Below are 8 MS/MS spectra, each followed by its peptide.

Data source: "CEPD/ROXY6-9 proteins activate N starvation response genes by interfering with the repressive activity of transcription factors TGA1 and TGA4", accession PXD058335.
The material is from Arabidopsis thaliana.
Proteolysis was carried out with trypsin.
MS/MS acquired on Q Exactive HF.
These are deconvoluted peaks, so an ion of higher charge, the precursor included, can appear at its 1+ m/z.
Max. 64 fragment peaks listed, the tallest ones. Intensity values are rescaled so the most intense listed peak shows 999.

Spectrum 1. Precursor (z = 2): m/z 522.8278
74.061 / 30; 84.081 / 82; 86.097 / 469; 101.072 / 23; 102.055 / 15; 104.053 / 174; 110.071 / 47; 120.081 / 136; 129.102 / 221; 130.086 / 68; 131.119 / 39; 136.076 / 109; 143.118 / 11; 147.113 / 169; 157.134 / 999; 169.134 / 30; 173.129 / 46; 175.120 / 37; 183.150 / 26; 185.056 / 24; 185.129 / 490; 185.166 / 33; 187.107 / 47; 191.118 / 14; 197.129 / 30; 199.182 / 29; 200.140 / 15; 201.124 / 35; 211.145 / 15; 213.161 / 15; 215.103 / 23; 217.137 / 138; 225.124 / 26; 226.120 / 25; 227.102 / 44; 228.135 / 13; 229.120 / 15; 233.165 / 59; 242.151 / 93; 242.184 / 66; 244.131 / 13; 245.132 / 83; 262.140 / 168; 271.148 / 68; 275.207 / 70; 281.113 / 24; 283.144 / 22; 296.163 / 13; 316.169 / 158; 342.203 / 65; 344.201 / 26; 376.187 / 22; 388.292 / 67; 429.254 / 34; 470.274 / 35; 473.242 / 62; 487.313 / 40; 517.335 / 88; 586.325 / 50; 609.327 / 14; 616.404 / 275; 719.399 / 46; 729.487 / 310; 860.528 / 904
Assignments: imm. K-NH3 = 84.081, imm. L/I = 86.097, imm. E = 102.055, imm. M = 104.053, y1-H2O = 129.102, y1-NH3 = 130.086, y1 = 147.113, a2 = 157.134, b2 = 185.129, LV-CO internal = 185.166, VE-CO internal = 201.124, LV internal = 213.161, IM-CO internal = 217.137, VE internal = 229.120, LK internal = 242.184, IM internal = 245.132, y2 = 275.207, b3 = 316.169, LVE internal = 342.203, MLV internal = 344.201, y3 = 388.292, b4 = 429.254, MLVE internal = 473.242, y8++ = 487.313, y4 = 517.335, y5 = 616.404, y6 = 729.487, y7 = 860.528
Proposed sequence: AIMLVELKK
Confidence: high
Modified residues: none; Monoisotopic mass: 1043.6413 Da; Precursor error: -0.2 ppm; Backbone bonds with an ion: 8 of 8

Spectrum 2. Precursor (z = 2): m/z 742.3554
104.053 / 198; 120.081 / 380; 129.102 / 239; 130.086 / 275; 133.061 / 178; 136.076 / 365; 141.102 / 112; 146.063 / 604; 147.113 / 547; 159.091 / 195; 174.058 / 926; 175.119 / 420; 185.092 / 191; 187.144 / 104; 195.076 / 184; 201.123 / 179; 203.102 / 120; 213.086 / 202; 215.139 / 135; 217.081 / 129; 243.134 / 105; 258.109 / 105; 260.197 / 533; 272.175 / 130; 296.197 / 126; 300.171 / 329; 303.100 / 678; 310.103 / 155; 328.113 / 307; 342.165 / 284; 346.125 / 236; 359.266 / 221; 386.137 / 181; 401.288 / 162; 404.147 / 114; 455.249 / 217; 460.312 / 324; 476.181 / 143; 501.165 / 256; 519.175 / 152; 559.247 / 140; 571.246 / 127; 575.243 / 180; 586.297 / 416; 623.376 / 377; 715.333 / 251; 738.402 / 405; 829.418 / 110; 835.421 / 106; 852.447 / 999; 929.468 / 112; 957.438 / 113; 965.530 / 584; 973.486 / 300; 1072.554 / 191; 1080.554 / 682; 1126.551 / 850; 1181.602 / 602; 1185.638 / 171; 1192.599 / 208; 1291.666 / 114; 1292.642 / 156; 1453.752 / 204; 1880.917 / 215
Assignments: imm. M = 104.053, y1-H2O = 129.102, y1-NH3 = 130.086, imm. Y = 136.076, a1 = 146.063, y1 = 147.113, b1 = 174.058, TV internal = 201.123, TD internal = 217.081, y2 = 260.197, b2 = 303.100, ETD-H2O internal = 328.113, ETD internal = 346.125, y3 = 359.266, b3-H2O = 386.137, b3 = 404.147, y4 = 460.312, b4-H2O = 501.165, b4 = 519.175, y5 = 623.376, y6 = 738.402, y7-NH3 = 835.421, y7 = 852.447, y8 = 965.530, y9 = 1080.554, y10 = 1181.602, y11-H2O = 1292.642
Proposed sequence: (ac)-METDLNDYTVIK
Confidence: high
Modified residues: acetylation on the N-terminus; Monoisotopic mass: 1482.6912 Da; Precursor error: +3.4 ppm; Backbone bonds with an ion: 11 of 11

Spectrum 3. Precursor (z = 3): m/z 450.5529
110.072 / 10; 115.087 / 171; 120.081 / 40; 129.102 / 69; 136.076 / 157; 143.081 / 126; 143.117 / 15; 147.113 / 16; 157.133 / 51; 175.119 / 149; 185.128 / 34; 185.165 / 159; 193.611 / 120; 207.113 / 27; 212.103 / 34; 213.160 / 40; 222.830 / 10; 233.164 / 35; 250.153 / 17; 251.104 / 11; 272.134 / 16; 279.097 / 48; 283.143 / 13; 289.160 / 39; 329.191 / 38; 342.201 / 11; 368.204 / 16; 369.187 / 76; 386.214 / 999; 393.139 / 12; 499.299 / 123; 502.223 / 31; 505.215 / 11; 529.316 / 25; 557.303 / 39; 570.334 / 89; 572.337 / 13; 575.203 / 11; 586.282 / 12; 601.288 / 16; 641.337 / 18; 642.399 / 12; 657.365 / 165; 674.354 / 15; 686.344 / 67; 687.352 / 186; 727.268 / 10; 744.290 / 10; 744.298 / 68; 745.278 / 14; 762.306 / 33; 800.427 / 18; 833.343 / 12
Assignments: a2 = 115.087, imm. Y = 136.076, b2 = 143.081, AI-CO internal = 157.133, y1 = 175.119, AI internal = 185.128, y3++ = 193.611, PN internal = 212.103, y4++ = 250.153, YD-CO internal = 251.104, y2-NH3 = 272.134, YD internal = 279.097, y2 = 289.160, y6++ = 329.191, y3-H2O = 368.204, y3-NH3 = 369.187, y3 = 386.214, YDN internal = 393.139, y4 = 499.299, y5 = 570.334, y6 = 657.365, b8-H2O = 762.306, b9-H2O = 833.343
Proposed sequence: AAYDNGTSAIPNR
Confidence: high
Modified residues: none; Monoisotopic mass: 1348.6371 Da; Precursor error: -0.2 ppm; Backbone bonds with an ion: 7 of 12

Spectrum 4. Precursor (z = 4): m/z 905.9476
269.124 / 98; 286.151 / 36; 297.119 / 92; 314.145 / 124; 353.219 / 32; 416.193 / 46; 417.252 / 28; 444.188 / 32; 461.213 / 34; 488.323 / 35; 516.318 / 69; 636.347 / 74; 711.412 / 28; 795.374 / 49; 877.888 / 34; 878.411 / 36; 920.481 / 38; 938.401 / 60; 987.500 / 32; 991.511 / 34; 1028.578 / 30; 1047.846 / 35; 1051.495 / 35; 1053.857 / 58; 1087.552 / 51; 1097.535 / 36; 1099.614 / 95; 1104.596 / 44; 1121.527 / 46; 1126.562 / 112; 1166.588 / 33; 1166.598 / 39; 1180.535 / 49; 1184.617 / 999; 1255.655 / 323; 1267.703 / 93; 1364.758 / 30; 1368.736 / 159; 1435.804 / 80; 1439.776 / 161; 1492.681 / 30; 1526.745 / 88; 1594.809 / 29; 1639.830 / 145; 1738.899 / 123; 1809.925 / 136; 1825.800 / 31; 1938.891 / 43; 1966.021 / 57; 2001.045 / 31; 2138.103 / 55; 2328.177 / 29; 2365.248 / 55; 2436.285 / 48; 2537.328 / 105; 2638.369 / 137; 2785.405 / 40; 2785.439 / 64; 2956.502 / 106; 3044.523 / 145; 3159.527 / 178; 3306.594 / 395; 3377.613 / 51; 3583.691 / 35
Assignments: y4++ = 269.124, y7 = 938.401, y8 = 1051.495, y9 = 1180.535, b13 = 1526.745, b14 = 1639.830, b15 = 1738.899, b18 = 1966.021, b21 = 2328.177
Proposed sequence: FHSVVFHPSYPDLLVIGGYQAIELWNTM(ox)ENK
Confidence: fairly high
Modified residues: oxidation on M28; Monoisotopic mass: 3619.7810 Da; Precursor error: -5.4 ppm; Backbone bonds with an ion: 9 of 30

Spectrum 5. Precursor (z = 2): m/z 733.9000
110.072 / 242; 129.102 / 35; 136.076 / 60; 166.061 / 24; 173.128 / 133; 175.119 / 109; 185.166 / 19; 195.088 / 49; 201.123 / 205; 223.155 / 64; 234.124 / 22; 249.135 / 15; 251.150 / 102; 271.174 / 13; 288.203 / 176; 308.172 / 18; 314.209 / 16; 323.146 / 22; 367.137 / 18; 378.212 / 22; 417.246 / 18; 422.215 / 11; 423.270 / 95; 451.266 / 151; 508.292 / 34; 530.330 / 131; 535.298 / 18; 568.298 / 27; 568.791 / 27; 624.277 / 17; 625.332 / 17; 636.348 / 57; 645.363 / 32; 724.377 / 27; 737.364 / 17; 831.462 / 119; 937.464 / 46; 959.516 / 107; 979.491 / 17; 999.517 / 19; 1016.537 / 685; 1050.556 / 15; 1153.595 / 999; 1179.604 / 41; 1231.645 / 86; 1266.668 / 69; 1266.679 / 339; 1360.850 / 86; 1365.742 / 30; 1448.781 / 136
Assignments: imm. H = 110.072, a2 = 173.128, y1 = 175.119, HG internal = 195.088, b2 = 201.123, LH-CO internal = 223.155, LH internal = 251.150, y2-NH3 = 271.174, y2 = 288.203, LHG internal = 308.172, b3 = 314.209, HGQ internal = 323.146, y3 = 417.246, HGQV internal = 422.215, a4 = 423.270, b4 = 451.266, b5 = 508.292, y4 = 530.330, y10-H2O++ = 568.298, y10-NH3++ = 568.791, y11-NH3++ = 625.332, b6 = 636.348, y5 = 645.363, y7 = 831.462, b9 = 937.464, y8 = 959.516, y9-NH3 = 999.517, y9 = 1016.537, b10 = 1050.556, y10 = 1153.595, b11 = 1179.604, y11 = 1266.679, y12 = 1365.742
Proposed sequence: TVLHGQVSDIELR
Confidence: high
Modified residues: none; Monoisotopic mass: 1465.7889 Da; Precursor error: -2.3 ppm; Backbone bonds with an ion: 11 of 12

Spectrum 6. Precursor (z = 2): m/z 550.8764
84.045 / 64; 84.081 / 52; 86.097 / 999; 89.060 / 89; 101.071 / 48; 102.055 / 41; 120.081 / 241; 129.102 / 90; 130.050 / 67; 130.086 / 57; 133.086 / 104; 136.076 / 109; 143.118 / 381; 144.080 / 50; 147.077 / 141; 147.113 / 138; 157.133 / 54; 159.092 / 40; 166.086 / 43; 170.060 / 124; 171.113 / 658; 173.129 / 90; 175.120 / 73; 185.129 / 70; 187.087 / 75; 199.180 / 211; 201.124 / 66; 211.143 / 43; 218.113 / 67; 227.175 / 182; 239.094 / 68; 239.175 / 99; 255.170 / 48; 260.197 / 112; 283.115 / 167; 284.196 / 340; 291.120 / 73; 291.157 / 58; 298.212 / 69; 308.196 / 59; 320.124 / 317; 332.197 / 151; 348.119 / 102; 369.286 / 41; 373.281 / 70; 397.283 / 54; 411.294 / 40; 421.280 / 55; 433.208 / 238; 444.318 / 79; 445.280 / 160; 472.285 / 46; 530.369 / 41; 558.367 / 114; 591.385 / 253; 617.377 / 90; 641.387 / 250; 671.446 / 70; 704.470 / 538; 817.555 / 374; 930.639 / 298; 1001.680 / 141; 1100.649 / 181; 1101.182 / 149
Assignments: imm. K-NH3 = 84.081, imm. L/I = 86.097, imm. F = 120.081, y1-H2O = 129.102, y1-NH3 = 130.086, a2 = 143.118, y1 = 147.113, AL-CO internal = 157.133, b2 = 171.113, AL internal = 185.129, LL-CO internal = 199.180, LL internal = 227.175, y2 = 260.197, b3 = 284.196, ALL internal = 298.212, LFA internal = 332.197, a4 = 369.286, y3 = 373.281, b4 = 397.283, ALLL internal = 411.294, y4 = 444.318, LLFA internal = 445.280, y5 = 591.385, y6 = 704.470, y7 = 817.555, y8 = 930.639, y9 = 1001.680
Proposed sequence: VALLLFALLK
Confidence: high
Modified residues: none; Monoisotopic mass: 1099.7369 Da; Precursor error: +1.2 ppm; Backbone bonds with an ion: 9 of 9

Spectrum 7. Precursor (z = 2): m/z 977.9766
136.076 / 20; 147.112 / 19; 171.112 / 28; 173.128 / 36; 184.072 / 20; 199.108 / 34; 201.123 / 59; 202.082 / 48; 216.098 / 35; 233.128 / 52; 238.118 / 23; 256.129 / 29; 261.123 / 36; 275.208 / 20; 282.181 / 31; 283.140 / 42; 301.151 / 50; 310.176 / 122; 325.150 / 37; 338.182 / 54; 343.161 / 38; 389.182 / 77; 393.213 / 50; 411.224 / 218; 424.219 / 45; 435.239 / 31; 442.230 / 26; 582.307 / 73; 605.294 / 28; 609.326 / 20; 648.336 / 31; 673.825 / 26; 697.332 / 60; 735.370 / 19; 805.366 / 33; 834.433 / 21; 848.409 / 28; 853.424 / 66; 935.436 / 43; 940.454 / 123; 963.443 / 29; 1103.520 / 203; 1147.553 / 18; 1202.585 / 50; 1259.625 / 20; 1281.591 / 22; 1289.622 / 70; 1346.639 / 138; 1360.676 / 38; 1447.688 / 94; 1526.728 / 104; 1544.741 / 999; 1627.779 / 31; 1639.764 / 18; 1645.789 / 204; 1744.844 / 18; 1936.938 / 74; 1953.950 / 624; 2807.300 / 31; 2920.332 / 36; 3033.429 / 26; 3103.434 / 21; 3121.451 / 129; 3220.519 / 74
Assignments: imm. Y = 136.076, y1 = 147.112, TP-CO internal = 171.112, VT-CO internal = 173.128, TP internal = 199.108, VT internal = 201.123, PTG-H2O internal = 238.118, PTG internal = 256.129, y2 = 275.208, a3 = 282.181, b3 = 310.176, PTGS internal = 343.161, b4-H2O = 393.213, b4 = 411.224, y3 = 435.239, PTGSV internal = 442.230, y4 = 582.307, PTGSVY internal = 605.294, b6 = 609.326, b7-H2O = 648.336, y12++ = 673.825, y5 = 697.332, b8-H2O = 735.370, b9-H2O = 834.433, y7 = 853.424, y8 = 940.454, y9 = 1103.520, y10 = 1202.585, y11 = 1289.622, y12 = 1346.639, y13 = 1447.688, y14-H2O = 1526.728, y14 = 1544.741, y15-H2O = 1627.779, y15 = 1645.789, y16 = 1744.844
Proposed sequence: (pyro)-QVVTPTGSVYSGVDFC(cam)KK
Confidence: fairly high
Modified residues: cyclisation to pyroglutamate on the N-terminus and carbamidomethylation on C16; Monoisotopic mass: 1953.9506 Da; Precursor error: -6.1 ppm; Backbone bonds with an ion: 15 of 17

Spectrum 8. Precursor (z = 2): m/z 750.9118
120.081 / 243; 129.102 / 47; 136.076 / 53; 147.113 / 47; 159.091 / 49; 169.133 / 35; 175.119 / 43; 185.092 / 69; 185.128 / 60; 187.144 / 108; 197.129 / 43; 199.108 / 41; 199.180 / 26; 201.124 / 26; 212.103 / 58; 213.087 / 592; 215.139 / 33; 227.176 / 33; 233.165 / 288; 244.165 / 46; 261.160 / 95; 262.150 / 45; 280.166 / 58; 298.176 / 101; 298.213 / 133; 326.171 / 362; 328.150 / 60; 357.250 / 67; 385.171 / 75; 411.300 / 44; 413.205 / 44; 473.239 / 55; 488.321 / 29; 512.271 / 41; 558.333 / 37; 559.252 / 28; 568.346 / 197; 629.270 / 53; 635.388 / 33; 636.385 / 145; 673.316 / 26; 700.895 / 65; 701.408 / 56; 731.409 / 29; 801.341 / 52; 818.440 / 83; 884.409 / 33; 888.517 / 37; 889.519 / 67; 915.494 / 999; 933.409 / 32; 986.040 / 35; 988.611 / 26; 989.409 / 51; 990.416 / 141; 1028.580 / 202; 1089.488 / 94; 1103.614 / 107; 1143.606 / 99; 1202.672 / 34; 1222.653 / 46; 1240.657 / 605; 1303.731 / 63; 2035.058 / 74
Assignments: imm. F = 120.081, y1-H2O = 129.102, imm. Y = 136.076, y1 = 147.113, PS internal = 185.092, PN internal = 212.103, PD internal = 213.087, a2 = 233.165, b2 = 261.160, LPS-H2O internal = 280.166, LPS internal = 298.176, LPD internal = 326.171, y3 = 357.250, DLPS internal = 413.205, b4 = 473.239, PSYPN internal = 559.252, y5 = 568.346, PDLPSY internal = 673.316, y6 = 731.409, y7 = 818.440, y8 = 915.494, y9 = 1028.580, y10 = 1143.606, y11-H2O = 1222.653, y11 = 1240.657
Proposed sequence: FLPDLPSYPNPLK
Confidence: high
Modified residues: none; Monoisotopic mass: 1499.8024 Da; Precursor error: +4.4 ppm; Backbone bonds with an ion: 9 of 12